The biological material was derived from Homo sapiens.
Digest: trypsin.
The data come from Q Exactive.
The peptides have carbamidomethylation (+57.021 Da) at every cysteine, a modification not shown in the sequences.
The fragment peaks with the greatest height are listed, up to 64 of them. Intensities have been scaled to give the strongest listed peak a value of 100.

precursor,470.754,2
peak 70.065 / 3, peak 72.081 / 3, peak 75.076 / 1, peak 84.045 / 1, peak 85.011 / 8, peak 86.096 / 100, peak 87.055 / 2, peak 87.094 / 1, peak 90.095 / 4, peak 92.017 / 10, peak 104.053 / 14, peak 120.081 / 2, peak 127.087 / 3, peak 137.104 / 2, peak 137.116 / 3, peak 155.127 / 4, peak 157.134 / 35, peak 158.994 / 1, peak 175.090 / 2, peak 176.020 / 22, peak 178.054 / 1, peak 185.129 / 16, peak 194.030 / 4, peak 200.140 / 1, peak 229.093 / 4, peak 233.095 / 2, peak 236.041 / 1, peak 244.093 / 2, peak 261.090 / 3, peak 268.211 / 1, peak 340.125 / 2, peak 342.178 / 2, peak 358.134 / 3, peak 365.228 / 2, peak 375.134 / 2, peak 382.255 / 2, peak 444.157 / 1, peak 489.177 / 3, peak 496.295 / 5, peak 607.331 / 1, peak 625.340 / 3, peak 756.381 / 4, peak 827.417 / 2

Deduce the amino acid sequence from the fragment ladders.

With m/z 470.754 and charge 2+, the precursor has a neutral mass of 939.493 Da.

y-ion series, C-terminus onward, starting at 19.018 (water plus a proton):
y1 155.127: +136.109 = K(+8.01)
y2 268.211: +113.084 = L/I
y3 382.255: +114.044 = N
y4 496.295: +114.040 = N
y5 625.340: +129.045 = E
y6 756.381: +131.041 = M
y7 827.417: +71.036 = A
Spacing between the final y ion and MH+: 113.08 = L/I

So the match is LAMENNIK[Label:13C(6)15N(2)], and its mass works out to 939.494 Da. These steps cannot tell L from I.

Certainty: 99%
Annotation: 84.045 (immonium E-H2O), 86.096 (immonium L/I), 87.055 (immonium N), 104.053 (immonium M), 137.116 (y1-H2O), 155.127 (y1), 157.134 (a2), 185.129 (b2), 229.093 (internal NN), 233.095 (internal ME-CO), 244.093 (internal EN), 261.090 (internal ME), 268.211 (y2), 340.125 (internal ENN-H2O), 342.178 (internal NNI), 358.134 (internal ENN), 365.228 (y3-NH3), 375.134 (internal MEN), 382.255 (y3), 489.177 (internal MENN), 496.295 (y4), 607.331 (y5-H2O), 625.340 (y5), 756.381 (y6), 827.417 (y7)